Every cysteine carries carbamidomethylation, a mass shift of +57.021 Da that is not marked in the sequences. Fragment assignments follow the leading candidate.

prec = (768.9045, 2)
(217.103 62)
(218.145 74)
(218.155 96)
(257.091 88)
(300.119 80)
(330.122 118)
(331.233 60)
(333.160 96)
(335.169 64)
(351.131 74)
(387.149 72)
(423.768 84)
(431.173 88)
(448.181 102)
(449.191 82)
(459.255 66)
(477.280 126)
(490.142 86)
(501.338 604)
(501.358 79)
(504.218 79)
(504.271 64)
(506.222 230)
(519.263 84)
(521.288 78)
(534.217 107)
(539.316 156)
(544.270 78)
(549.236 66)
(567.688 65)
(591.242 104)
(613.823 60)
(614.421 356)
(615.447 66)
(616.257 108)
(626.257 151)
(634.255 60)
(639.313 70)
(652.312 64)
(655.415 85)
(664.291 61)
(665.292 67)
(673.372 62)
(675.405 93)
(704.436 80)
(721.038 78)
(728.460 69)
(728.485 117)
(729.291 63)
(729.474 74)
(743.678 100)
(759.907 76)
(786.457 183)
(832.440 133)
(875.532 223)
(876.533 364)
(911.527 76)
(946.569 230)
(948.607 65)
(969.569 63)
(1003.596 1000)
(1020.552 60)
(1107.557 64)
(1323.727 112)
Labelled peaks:
y3: 331.233
y5: 501.338
y6: 614.421
y7: 728.460
y8: 875.532
y9: 946.569
y10: 1003.596
b4: 387.149
b5: 534.217
b6: 591.242
a5: 506.222
Candidate: DVDGFGAFNIGLLAK, probability 0.99
Modified residues: none; Calculated mass: 1535.7984 Da; Precursor mass error: -2.6 ppm; Intensity explained: 39%; Cleavages seen: 8 of 14; Residues whose order the peaks leave open: D1-G4, G11-L12, L13-K15

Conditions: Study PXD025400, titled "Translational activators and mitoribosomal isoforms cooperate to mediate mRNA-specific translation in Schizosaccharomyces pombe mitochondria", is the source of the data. Sampled organism(s): Schizosaccharomyces pombe 927. The sample: material: mitochondria; extract: anti-cMyc immunoprecipitate. The digestion used trypsin. Spectrometer: timsTOF Pro.